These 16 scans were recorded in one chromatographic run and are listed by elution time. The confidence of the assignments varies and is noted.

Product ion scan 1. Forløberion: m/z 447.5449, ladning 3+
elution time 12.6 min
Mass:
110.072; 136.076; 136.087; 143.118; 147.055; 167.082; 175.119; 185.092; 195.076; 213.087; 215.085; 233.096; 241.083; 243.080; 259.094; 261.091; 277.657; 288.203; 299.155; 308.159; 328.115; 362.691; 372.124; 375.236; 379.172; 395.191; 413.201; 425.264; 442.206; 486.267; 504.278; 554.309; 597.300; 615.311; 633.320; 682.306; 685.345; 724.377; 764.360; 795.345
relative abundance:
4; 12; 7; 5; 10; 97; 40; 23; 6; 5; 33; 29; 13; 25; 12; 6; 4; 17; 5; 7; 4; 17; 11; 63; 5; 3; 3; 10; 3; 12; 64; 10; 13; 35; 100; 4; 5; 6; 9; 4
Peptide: [Delta:H(2)C(2)]-HTNYNMEHIR 70%; alternatively none of these 30%
Neutral mass: 1339.613 Da
Matched peaks: Imm-H = 110.072; Imm-Y = 136.076; a(1) = 136.087; y(1) = 175.119; y(4)++ = 277.657; y(2) = 288.203; b(3) = 379.172; y(3) = 425.264; y(4) = 554.309; y(5) = 685.345

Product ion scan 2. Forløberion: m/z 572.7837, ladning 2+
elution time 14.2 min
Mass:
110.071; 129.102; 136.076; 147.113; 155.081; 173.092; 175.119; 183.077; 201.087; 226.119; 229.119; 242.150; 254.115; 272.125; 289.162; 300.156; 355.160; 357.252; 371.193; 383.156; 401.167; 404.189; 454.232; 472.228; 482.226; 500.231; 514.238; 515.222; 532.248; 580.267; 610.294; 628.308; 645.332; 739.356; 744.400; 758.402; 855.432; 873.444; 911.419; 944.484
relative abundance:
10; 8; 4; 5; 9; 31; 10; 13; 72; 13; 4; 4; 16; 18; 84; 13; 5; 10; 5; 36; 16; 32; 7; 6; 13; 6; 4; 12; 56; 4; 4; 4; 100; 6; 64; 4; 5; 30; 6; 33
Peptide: EAAEVLQN[Deamidated]NR 99%
Modifications: deamidation on N8
Molecular formula: C46H77N15O19
Calculated monoisotopic mass: 1143.5520 Da
Error: +0.7 ppm
Backbone bonds with an ion: 8 of 9
Source protein: NEDD8-conjugating enzyme Ubc12 (Ube2m, P61082)
Protein positions: 148-157
Protein's organism: Mus musculus
Neutral mass: 1143.553 Da
Residues the ladder does not order: E1-A2
Matched peaks: a(2) = 173.092; y(1) = 175.119; b(2)-H2O = 183.077; b(2) = 201.087; internal-EV = 229.119; internal-LQ = 242.150; b(3)-H2O = 254.115; b(3) = 272.125; y(2) = 289.162; internal-AEV = 300.156; internal-AAEV = 371.193; b(4)-H2O = 383.156; b(4) = 401.167; y(3) = 404.189; b(5)-H2O = 482.226; b(5) = 500.231; y(4)-H2O = 514.238; y(4)-NH3 = 515.222; y(4) = 532.248; y(5)-NH3 = 628.308; y(5) = 645.332; y(6) = 744.400; y(7)-H2O = 855.432; y(7) = 873.444; y(8) = 944.484

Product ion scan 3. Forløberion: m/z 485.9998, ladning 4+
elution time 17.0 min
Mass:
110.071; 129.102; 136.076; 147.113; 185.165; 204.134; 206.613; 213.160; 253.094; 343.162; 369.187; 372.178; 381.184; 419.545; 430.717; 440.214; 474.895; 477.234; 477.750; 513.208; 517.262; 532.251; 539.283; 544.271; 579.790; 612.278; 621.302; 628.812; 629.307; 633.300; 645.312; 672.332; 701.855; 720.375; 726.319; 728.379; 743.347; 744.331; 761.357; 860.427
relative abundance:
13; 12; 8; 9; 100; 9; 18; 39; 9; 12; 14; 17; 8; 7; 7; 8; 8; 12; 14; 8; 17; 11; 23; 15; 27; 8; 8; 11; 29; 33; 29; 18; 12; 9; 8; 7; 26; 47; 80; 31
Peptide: PASSPVIMASQTTHKEEK 90%
Modifications: none
Molecular formula: C82H137N23O29S
Calculated monoisotopic mass: 1939.9673 Da
Error: +1.4 ppm
Backbone bonds with an ion: 7 of 17
Source protein: Coatomer subunit beta' (Copb2, O55029)
Protein positions: 857-874
Protein's organism: Mus musculus
Neutral mass: 1939.970 Da
Residues the ladder does not order: P1-S4, S10-E17
Matched peaks: Imm-H = 110.071; y(1)-H2O = 129.102; y(1) = 147.113; b(4) = 343.162; b(5) = 440.214; b(6) = 539.283; y(9)++ = 544.271; y(10)++ = 579.790; y(11)++ = 645.312; y(12)++ = 701.855

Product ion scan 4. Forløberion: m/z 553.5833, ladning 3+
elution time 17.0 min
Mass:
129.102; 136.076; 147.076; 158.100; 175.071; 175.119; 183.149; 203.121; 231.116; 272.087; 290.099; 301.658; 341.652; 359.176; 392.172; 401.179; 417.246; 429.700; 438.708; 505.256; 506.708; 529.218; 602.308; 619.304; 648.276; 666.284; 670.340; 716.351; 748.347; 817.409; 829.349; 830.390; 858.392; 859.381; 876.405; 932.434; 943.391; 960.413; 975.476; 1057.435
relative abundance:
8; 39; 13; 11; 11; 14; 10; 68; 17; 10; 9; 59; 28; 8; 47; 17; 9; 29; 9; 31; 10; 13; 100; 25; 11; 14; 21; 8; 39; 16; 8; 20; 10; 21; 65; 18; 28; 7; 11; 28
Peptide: PGEHGSTYGGNPLGC[Carbamidomethyl]R 90%
Modifications: carbamidomethylation on C15
Molecular formula: C68H103N23O24S
Calculated monoisotopic mass: 1657.7267 Da
Error: +0.8 ppm
Backbone bonds with an ion: 7 of 15
Source protein: Ornithine aminotransferase, mitochondrial (Oat, P29758)
Protein positions: 316-331
Protein's organism: Mus musculus
Neutral mass: 1657.728 Da
Residues the ladder does not order: P1-T7, G14-C15
Matched peaks: Imm-Y = 136.076; y(1) = 175.119; y(5)++ = 301.658; y(3) = 392.172; y(4) = 505.256; b(11)++ = 529.218; y(5) = 602.308; b(7)-H2O = 648.276; b(7) = 666.284; y(6) = 716.351; b(8) = 829.349; y(8) = 830.390; b(10) = 943.391; b(11) = 1057.435

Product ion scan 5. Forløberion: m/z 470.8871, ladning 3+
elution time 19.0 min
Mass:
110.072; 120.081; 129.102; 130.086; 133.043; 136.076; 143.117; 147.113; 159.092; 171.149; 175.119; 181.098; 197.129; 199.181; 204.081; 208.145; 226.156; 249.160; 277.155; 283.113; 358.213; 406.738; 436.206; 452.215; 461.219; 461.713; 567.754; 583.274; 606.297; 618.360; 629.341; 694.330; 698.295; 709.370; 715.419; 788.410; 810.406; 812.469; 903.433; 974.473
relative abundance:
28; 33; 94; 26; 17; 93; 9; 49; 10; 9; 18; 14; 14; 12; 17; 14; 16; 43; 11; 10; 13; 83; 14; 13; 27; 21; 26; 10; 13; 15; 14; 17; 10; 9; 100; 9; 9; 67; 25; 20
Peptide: LYC[Carbamidomethyl]AN[Deamidated]GHTFQAK 85%; alternatively none of these 15%
Modifications: carbamidomethylation on C3 and deamidation on N5
Molecular formula: C62H91N17O19S
Calculated monoisotopic mass: 1409.6398 Da
Error: -0.2 ppm
Backbone bonds with an ion: 5 of 11
Source protein: Protein kinase C iota type (Prkci, Q62074)
Protein positions: 135-146
Protein's organism: Mus musculus
Neutral mass: 1409.639 Da
Residues the ladder does not order: L1-Y2, G6-A11
Matched peaks: Imm-H = 110.072; Imm-F = 120.081; y(1)-H2O = 129.102; y(1)-NH3 = 130.086; Imm-C(cam) = 133.043; Imm-Y = 136.076; y(1) = 147.113; a(2) = 249.160; b(2) = 277.155; y(8)++ = 452.215; y(10)++ = 567.754; y(7) = 788.410; y(8) = 903.433; y(9) = 974.473

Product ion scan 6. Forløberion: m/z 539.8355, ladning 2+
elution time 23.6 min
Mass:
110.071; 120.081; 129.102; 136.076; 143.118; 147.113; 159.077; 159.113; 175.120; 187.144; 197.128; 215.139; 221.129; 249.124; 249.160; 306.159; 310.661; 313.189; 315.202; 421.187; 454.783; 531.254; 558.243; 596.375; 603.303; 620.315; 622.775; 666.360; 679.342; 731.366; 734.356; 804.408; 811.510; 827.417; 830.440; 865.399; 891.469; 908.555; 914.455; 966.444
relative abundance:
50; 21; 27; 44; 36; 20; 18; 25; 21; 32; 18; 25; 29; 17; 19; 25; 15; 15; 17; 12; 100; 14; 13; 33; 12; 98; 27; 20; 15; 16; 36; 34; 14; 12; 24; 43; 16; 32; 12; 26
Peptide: GLPSKPALPAK 99%
Modifications: none
Molecular formula: C50H87N13O13
Calculated monoisotopic mass: 1077.6546 Da
Error: +1.7 ppm
Backbone bonds with an ion: 5 of 10
Source protein: 182 kDa tankyrase-1-binding protein (Tnks1bp1, P58871)
Protein positions: 46-56
Protein's organism: Mus musculus
Neutral mass: 1077.656 Da
Residues the ladder does not order: G1-L2, S4-K5, P6-L8, P9-A10
Matched peaks: y(1)-H2O = 129.102; a(2) = 143.118; y(1) = 147.113; internal-PSK = 313.189; y(3) = 315.202; y(9)++ = 454.783; y(6) = 596.375; y(8) = 811.510; y(9) = 908.555

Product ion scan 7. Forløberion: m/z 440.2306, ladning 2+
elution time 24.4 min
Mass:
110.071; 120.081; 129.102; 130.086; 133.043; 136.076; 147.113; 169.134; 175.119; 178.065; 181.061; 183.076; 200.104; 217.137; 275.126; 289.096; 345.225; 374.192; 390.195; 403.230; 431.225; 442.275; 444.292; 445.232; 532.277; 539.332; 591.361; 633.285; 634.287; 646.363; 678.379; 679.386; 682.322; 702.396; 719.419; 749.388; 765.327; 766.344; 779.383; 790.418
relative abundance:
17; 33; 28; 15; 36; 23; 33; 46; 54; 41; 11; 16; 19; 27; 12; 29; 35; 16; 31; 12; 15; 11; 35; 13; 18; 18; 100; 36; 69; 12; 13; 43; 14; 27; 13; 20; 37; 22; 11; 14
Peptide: C[Carbamidomethyl]QFVAVR 99%
Modifications: carbamidomethylation on C1
Molecular formula: C38H62N12O10S
Calculated monoisotopic mass: 878.4433 Da
Error: +3.8 ppm
Backbone bonds with an ion: 5 of 6
Source protein: Bifunctional glutamate/proline--tRNA ligase (Eprs1, Q8CGC7)
Protein positions: 1377-1383
Protein's organism: Mus musculus
Neutral mass: 878.447 Da
Residues the ladder does not order: A5-V6
Matched peaks: Imm-F = 120.081; a(1) = 133.043; y(1) = 175.119; b(2) = 289.096; y(3) = 345.225; prec-H2O++ = 431.225; y(4) = 444.292; y(5) = 591.361; y(6)-NH3 = 702.396; y(6) = 719.419

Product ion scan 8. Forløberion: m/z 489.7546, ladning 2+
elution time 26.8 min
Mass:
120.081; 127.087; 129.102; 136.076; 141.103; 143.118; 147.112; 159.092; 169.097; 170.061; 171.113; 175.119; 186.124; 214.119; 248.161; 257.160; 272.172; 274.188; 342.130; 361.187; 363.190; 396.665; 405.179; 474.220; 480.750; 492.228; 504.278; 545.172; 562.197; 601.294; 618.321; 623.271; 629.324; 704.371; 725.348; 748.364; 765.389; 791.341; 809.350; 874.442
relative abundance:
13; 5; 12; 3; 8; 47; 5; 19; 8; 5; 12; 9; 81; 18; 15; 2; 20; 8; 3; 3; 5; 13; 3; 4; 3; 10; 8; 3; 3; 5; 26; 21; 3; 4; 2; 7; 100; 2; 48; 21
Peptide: NVFNTEVR 99%
Modifications: none
Molecular formula: C42H67N13O14
Calculated monoisotopic mass: 977.4930 Da
Error: +1.6 ppm
Backbone bonds with an ion: 5 of 7
Source protein: Sarcoplasmic/endoplasmic reticulum calcium ATPase 1 (Atp2a1, Q8R429)
Protein positions: 453-460
Protein's organism: Mus musculus
Neutral mass: 977.495 Da
Residues the ladder does not order: N1-V2, T5-E6
Matched peaks: Imm-F = 120.081; y(1) = 175.119; a(2) = 186.124; b(2) = 214.119; y(2)-NH3 = 257.160; y(2) = 274.188; b(3) = 361.187; prec-H2O++ = 480.750; y(4) = 504.278; y(5)-NH3 = 601.294; y(5) = 618.321; y(6)-NH3 = 748.364; y(6) = 765.389

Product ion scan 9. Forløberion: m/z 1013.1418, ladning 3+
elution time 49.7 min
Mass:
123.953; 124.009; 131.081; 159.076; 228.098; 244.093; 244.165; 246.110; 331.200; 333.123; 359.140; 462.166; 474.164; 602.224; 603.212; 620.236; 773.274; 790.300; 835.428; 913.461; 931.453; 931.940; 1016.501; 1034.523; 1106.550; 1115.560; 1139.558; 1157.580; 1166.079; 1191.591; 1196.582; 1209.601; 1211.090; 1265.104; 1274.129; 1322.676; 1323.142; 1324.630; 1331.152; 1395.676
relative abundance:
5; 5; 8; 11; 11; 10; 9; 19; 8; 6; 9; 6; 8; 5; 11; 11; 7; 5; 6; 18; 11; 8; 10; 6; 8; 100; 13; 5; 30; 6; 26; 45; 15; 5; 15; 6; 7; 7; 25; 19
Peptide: SASMNESTPTGITDHIAQGPEPNLEESPK 99%
Modifications: none
Molecular formula: C126H201N35O50S
Calculated monoisotopic mass: 3036.3982 Da
Error: +1.8 ppm
Backbone bonds with an ion: 16 of 28
Source protein: OCIA domain-containing protein 1 (Ociad1, Q9CRD0)
Protein positions: 167-195
Protein's organism: Mus musculus
Neutral mass: 3036.404 Da
Residues the ladder does not order: S1-A2, P9-T10, G11-I12, T13-I16, P20-E21, P22-E26, P28-K29
Matched peaks: a(2) = 131.081; b(2) = 159.076; b(3)-H2O = 228.098; internal-NE = 244.093; y(2) = 244.165; b(3) = 246.110; y(3) = 331.200; internal-SMN = 333.123; b(4)-H2O = 359.140; internal-SMNE = 462.166; b(5)-NH3 = 474.164; b(6)-H2O = 602.224; b(6)-NH3 = 603.212; b(6) = 620.236; b(8)-H2O = 790.300; y(8) = 913.461; y(17)++ = 931.453; y(19)++ = 1016.501; y(21)-H2O++ = 1106.550; y(21)++ = 1115.560; y(10) = 1139.558; y(22)-NH3++ = 1157.580; y(22)++ = 1166.079; y(11) = 1196.582; y(23)++ = 1209.601; y(24)-H2O++ = 1265.104; y(24)++ = 1274.129; y(12) = 1324.630; y(25)++ = 1331.152; y(13) = 1395.676

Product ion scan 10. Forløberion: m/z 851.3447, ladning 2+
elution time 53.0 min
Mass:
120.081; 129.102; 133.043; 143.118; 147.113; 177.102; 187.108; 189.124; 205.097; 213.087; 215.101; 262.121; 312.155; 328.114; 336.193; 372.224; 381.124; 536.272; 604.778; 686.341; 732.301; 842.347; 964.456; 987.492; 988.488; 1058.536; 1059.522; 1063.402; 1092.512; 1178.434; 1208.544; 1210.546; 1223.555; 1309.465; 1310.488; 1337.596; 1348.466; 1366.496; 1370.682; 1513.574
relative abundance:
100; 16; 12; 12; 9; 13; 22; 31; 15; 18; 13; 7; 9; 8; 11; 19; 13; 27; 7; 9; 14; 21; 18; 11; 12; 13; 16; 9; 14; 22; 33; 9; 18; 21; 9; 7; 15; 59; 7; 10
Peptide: KEESEESEDDMGFGL 90%
Modifications: none
Molecular formula: C69H104N16O32S
Calculated monoisotopic mass: 1700.6723 Da
Error: +1.5 ppm
Backbone bonds with an ion: 6 of 14
Source protein: Large ribosomal subunit protein P1 (Rplp1, P47955)
Protein positions: 98-112
Protein's organism: Mus musculus
Neutral mass: 1700.675 Da
Residues the ladder does not order: K1-E6, S7-D9, G14-L15
Matched peaks: Imm-F = 120.081; internal-GF-CO = 177.102; y(2) = 189.124; internal-GF = 205.097; internal-GFG = 262.121; y(3) = 336.193; b(6) = 732.301; prec-H2O++ = 842.347; b(9) = 1063.402; b(10) = 1178.434; b(11) = 1309.465; b(12)-H2O = 1348.466; b(12) = 1366.496; b(13) = 1513.574

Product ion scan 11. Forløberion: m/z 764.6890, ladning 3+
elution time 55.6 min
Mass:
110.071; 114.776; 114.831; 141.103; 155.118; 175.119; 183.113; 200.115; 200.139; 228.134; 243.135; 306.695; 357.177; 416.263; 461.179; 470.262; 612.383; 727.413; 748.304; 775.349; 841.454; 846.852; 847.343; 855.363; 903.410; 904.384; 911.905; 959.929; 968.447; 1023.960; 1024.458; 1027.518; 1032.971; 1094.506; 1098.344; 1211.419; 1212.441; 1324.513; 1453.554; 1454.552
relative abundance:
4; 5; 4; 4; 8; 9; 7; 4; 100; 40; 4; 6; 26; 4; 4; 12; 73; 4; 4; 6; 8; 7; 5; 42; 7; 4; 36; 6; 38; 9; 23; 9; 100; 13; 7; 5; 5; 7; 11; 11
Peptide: NIELIC[Carbamidomethyl]QENEGENDPVLQR + a sodium ion in place of a proton (+21.982 Da) (site open) 90%
Source protein: Microtubule-associated protein RP/EB family member 1 (Mapre1, Q61166)
Protein positions: 223-241
Protein's organism: Mus musculus
Neutral mass: 2291.045 Da
Matched peaks: y(1) = 175.119; a(2) = 200.139; b(2) = 228.134; internal-IE = 243.135; y(5)++ = 306.695; b(3) = 357.177; y(3) = 416.263; b(4) = 470.262; y(5) = 612.383; y(6) = 727.413; y(13)++ = 775.349; y(7) = 841.454; y(14)-NH3++ = 846.852; y(14)++ = 855.363; y(15)++ = 911.905; y(16)-NH3++ = 959.929; y(16)++ = 968.447; y(17)-H2O++ = 1023.960; y(17)-NH3++ = 1024.458; y(9) = 1027.518; y(17)++ = 1032.971

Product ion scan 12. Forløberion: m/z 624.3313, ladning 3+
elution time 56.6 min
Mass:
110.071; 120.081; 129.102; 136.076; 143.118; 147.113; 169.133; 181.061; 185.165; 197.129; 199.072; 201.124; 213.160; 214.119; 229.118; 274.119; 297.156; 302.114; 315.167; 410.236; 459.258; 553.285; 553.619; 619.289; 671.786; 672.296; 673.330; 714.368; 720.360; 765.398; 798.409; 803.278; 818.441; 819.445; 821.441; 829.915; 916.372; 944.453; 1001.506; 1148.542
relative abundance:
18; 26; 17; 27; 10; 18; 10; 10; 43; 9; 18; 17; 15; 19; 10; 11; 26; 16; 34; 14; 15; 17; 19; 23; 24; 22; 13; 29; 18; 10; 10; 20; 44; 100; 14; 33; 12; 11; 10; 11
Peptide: VASSVPVEN[Deamidated]FTIHGGLSR 25%; alternatively HMQAKGILLTDGSEKDK 5%; alternatively none of these 70%
Different peptides fit this precursor.
Neutral mass: 1869.972 Da
Matched peaks for the first candidate: Imm-H = 110.071; Imm-F = 120.081; a(2) = 143.118; y(13)++ = 714.368; b(14)++ = 720.360; y(15)-H2O++ = 798.409

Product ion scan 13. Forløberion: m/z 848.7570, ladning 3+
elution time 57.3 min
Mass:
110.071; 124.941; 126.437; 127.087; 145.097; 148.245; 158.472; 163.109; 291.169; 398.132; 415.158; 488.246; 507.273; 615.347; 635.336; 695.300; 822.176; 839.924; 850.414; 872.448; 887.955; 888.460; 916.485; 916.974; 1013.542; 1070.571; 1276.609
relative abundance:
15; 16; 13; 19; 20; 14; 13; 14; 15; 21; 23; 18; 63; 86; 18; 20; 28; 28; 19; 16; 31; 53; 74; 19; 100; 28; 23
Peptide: unidentified
Neutral mass: 2543.249 Da

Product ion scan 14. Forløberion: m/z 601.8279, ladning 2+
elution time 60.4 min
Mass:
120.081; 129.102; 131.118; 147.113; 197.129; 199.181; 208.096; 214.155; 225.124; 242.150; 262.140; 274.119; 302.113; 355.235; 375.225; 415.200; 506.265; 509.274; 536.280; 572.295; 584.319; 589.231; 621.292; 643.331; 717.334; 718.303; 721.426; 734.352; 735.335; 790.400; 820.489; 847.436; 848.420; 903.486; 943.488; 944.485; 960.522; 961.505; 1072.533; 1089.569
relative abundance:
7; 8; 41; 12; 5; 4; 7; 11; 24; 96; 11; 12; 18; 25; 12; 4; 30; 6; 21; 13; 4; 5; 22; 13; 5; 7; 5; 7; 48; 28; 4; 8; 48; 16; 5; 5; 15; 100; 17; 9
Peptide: IQLINN[Deamidated]MLDK 98%
Modifications: deamidation on N6
Molecular formula: C52H91N13O17S
Calculated monoisotopic mass: 1201.6377 Da
Error: +3.0 ppm
Backbone bonds with an ion: 9 of 9
Source protein: Phosphoglycerate kinase 1 (Pgk1, P09411)
Protein positions: 221-230
Protein's organism: Mus musculus
Neutral mass: 1201.641 Da
Residues the ladder does not order: none
Matched peaks: y(1)-H2O = 129.102; y(1) = 147.113; a(2) = 214.155; b(2)-NH3 = 225.124; b(2) = 242.150; y(2) = 262.140; b(3) = 355.235; y(3) = 375.225; y(4) = 506.265; y(9)-H2O++ = 536.280; y(5) = 621.292; y(6)-NH3 = 718.303; y(6) = 735.335; y(7) = 848.420; y(8)-H2O = 943.488; y(8)-NH3 = 944.485; y(8) = 961.505; y(9)-NH3 = 1072.533; y(9) = 1089.569

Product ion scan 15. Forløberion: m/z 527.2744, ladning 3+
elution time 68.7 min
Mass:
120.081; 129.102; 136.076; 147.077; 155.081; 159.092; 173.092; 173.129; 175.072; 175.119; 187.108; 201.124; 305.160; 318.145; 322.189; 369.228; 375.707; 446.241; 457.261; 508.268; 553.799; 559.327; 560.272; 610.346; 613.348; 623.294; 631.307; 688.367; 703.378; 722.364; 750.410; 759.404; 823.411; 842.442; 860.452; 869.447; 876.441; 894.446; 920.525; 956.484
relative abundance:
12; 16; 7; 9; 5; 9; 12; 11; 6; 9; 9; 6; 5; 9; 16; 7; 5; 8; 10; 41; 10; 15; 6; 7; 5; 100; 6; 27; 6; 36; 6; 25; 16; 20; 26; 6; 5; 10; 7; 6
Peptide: SSGELWGIHLMPPR 99%
Modifications: none
Molecular formula: C71H110N20O19S
Calculated monoisotopic mass: 1578.7977 Da
Error: +2.3 ppm
Backbone bonds with an ion: 8 of 13
Source protein: Phosphatidylinositol 4,5-bisphosphate 3-kinase catalytic subunit alpha isoform (Pik3ca, P42337)
Protein positions: 6-19
Protein's organism: Mus musculus
Neutral mass: 1578.801 Da
Residues the ladder does not order: G3-E4, G7-I8, L10-M11
Matched peaks: a(2) = 147.077; Imm-W = 159.092; b(2) = 175.072; y(1) = 175.119; y(3) = 369.228; y(6)++ = 375.707; y(9)++ = 553.799; y(10)++ = 610.346; y(5) = 613.348; y(12)++ = 703.378; y(6) = 750.410; y(8) = 920.525

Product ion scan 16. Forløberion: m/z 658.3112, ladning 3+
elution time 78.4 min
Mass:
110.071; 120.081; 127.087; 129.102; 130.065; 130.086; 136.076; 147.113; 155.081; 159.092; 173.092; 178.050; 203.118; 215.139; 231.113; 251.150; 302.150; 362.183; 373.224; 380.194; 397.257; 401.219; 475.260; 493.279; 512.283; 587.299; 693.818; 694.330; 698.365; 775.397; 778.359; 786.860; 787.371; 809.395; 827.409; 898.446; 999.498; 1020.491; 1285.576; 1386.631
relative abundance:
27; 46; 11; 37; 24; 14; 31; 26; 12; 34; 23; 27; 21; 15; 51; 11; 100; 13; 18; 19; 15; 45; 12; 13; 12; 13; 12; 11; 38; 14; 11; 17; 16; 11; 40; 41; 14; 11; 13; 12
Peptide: [Delta:H(2)C(2)]-FGAVWTGDNTAEWDHLK 90%
Modifications: an acetaldehyde adduct on the N-terminus
Calculated monoisotopic mass: 1971.9115 Da
Error: +0.1 ppm
Backbone bonds with an ion: 12 of 16
Source protein: Neutral alpha-glucosidase AB (Ganab, Q8BHN3)
Protein positions: 611-627
Protein's organism: Mus musculus
Neutral mass: 1971.912 Da
Residues the ladder does not order: F1-G2, G7-N9, H15-L16
Matched peaks: Imm-H = 110.071; Imm-F = 120.081; y(1)-H2O = 129.102; y(1)-NH3 = 130.086; y(1) = 147.113; internal-TA-H2O = 155.081; Imm-W = 159.092; internal-TA = 173.092; a(2) = 203.118; b(2) = 231.113; internal-HL = 251.150; b(3) = 302.150; a(4) = 373.224; y(3) = 397.257; b(4) = 401.219; y(4) = 512.283; b(5) = 587.299; y(12)++ = 693.818; y(5) = 698.365; y(13)++ = 786.860; y(6)-H2O = 809.395; y(6) = 827.409; y(7) = 898.446; y(8) = 999.498; y(11) = 1285.576; y(12) = 1386.631

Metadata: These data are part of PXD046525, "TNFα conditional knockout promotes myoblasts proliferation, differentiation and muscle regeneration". The sample was sourced from Mus musculus. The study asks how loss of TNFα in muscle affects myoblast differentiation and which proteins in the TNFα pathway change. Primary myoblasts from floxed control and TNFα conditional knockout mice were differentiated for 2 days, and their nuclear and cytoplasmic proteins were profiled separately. Experimental condition: material: primary myoblasts; genotype: floxed control (Tnf flox); time: 2 days differentiation; extract: cytoplasmic protein fraction. Proteolysis: trypsin. Acquisition: HCD on Orbitrap Exploris 480.